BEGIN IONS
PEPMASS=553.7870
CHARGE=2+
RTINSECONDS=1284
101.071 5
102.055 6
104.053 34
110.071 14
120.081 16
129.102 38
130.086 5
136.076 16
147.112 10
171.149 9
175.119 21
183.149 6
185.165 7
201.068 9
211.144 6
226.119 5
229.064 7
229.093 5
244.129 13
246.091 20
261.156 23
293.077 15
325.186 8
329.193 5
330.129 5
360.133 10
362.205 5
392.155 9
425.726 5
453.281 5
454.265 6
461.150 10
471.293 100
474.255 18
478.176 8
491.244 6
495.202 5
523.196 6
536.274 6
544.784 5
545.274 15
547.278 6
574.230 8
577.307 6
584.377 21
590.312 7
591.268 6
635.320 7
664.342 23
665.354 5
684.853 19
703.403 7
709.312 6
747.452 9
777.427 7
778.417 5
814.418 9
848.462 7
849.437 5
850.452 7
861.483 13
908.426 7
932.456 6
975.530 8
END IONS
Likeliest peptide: MNNYIPLNK, probability 75%; else MNNYIPINK, probability 20%
Precursor neutral mass: 1105.559 Da
Interpreted peaks (top candidate):
104.053  imm. M
129.102  y1-H2O
130.086  y1-NH3
136.076  imm. Y
147.112  y1
183.149  int. IP-CO
211.144  int. IP
229.064  b2-NH3
229.093  int. NN
244.129  y2-NH3
246.091  b2
261.156  y2
325.186  int. PLN
360.133  b3
392.155  int. NNY
453.281  y4-H2O
454.265  y4-NH3
471.293  y4
495.202  a4
523.196  b4
544.784  parent-H2O²⁺
545.274  parent-NH3²⁺
584.377  y5
861.483  y7
975.530  y8

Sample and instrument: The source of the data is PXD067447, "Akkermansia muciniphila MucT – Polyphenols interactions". Species: Akkermansia muciniphila ATCC BAA-835. Sample conditions: strain: MucT (ATCC BAA-835); material: cells; medium: basal medium; treatment: vehicle control; time: 21 h. The sample was digested using trypsin. Mass spectrometer: Orbitrap Exploris 480. Fragmentation method: HCD.